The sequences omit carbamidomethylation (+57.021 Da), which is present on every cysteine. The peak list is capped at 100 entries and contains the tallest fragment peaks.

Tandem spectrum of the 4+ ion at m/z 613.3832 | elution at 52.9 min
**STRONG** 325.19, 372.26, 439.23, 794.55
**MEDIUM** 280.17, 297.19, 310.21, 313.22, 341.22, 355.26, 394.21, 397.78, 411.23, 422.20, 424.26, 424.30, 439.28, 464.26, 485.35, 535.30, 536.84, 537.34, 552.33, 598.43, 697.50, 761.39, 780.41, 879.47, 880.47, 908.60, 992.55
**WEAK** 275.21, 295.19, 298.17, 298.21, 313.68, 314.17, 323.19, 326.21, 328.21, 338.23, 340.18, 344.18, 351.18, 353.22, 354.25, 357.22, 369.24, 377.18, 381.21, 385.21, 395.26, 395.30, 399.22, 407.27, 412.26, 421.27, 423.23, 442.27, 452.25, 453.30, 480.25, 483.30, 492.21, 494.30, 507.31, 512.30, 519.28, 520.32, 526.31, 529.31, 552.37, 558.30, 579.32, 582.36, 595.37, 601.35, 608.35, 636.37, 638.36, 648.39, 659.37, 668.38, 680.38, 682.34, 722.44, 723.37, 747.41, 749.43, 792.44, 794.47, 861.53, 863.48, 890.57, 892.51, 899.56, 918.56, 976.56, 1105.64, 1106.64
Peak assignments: 372.26 [y3]; 794.55 [y7]; 439.23 [internal PNIN]; 325.19 [internal IPN]; 485.35 [y4]; 908.60 [y8]; 598.43 [y5]; 424.26 [internal VIPN]; 310.21 [internal VIP]; 697.50 [y6]; 397.78 [y7^2]; 275.21 [y2]; 1106.64 [b12 isotope]; 1105.64 [b12]; 357.22 [internal LSGV]; 351.18 [internal HGGV]; 354.25 [y3-18]; 353.22 [b4-18]
Peptide: LLSGVTIAHGGVIPNINPVLLPKK (fairly confident, 90%)
Mods: none | Theoretical neutral mass: 2449.4785 Da | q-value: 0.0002 | Source protein: Histone H2A (LOC123448093, A0A8I6WGR4) | Protein positions: 103-126 | Residues the ladder does not order: L1-V12, I13-I16

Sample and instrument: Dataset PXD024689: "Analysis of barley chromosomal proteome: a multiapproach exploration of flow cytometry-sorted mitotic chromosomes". Source species: Hordeum vulgare. Experimental condition: strain: Morex. Peptides were generated by digestion with trypsin. MS used: maXis.